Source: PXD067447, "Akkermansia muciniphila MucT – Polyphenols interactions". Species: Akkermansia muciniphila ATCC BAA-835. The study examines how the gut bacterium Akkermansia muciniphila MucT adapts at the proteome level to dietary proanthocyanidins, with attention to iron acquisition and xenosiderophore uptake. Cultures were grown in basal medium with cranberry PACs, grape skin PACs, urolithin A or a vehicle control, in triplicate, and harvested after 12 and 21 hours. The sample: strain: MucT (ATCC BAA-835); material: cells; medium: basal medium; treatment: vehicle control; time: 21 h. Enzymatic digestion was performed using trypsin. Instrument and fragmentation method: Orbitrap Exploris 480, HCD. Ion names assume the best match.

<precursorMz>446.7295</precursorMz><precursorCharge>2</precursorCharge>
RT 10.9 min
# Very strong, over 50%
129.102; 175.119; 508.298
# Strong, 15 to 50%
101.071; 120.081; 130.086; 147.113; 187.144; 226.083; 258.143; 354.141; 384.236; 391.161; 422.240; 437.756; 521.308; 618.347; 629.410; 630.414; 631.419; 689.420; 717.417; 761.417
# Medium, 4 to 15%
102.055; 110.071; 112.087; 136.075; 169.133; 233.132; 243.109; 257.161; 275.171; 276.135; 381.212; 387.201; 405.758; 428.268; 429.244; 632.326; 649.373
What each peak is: y1 +K 147.113, y2 +Q 275.171, y3 +F 422.240, y4 +V 521.308, y5 +Q 649.373, y1-18 129.102, y1-17 130.086, y2-18 257.161, y2-17 258.143, b2-18 226.083, b3-18 354.141, a1 102.055, imm. Q 101.071, imm. F 120.081
Suggested sequence: ENQVFQK
Reliability: 99%
PTMs: none
Elemental formula: C39H61N11O13
Precursor error: -0.7 ppm
Explained intensity: 34%
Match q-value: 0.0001